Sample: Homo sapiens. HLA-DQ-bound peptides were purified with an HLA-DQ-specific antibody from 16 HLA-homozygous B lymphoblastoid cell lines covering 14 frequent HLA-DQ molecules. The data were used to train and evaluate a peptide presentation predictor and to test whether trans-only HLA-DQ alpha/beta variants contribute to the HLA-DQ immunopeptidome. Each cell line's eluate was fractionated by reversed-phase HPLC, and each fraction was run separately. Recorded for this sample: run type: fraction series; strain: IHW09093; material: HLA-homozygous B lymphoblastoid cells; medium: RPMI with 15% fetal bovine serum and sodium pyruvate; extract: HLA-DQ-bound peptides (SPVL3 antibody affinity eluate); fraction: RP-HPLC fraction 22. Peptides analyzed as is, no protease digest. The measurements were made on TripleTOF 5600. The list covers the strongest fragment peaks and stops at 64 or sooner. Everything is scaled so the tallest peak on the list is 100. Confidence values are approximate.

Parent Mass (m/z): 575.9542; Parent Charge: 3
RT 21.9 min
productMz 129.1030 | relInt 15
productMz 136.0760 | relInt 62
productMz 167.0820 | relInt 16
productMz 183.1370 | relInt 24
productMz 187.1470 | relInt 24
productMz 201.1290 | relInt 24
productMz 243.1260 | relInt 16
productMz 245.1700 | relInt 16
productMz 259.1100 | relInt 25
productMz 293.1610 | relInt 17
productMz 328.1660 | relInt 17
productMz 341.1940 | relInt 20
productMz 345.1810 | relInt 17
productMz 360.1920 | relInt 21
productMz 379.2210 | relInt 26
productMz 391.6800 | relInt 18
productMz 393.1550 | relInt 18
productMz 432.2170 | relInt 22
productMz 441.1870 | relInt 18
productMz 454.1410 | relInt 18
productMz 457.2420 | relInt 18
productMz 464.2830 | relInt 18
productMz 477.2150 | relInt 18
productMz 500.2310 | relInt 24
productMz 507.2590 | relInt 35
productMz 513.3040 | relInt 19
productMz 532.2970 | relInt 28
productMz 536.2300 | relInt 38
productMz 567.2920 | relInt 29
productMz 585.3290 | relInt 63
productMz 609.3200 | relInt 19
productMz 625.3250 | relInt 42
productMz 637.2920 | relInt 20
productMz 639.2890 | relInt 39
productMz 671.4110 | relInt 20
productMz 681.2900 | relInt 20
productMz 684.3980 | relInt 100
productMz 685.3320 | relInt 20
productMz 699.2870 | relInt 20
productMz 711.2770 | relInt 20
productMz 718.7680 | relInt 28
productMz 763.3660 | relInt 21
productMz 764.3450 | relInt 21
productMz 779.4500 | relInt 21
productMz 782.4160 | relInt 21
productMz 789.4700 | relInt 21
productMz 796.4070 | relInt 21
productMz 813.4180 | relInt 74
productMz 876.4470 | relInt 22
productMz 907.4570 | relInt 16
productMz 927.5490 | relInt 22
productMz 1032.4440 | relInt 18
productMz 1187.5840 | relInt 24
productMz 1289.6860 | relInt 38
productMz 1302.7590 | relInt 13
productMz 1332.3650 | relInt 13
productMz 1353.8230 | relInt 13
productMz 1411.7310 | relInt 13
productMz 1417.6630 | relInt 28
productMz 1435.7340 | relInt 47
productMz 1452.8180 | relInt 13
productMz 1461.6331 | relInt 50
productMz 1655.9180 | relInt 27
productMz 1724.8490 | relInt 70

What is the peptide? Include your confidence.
{"YGDTVYTIEVPFHGK": "near certain"}

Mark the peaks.
684.3980: y6
813.4180: y7
585.3290: y5
136.0760: Imm-Y
536.2300: b5
1289.6860: y11
796.4070: y7-NH3
341.1940: y3
699.2870: b6
681.2900: b6-H2O
293.1610: y5^2
129.1030: y1-H2O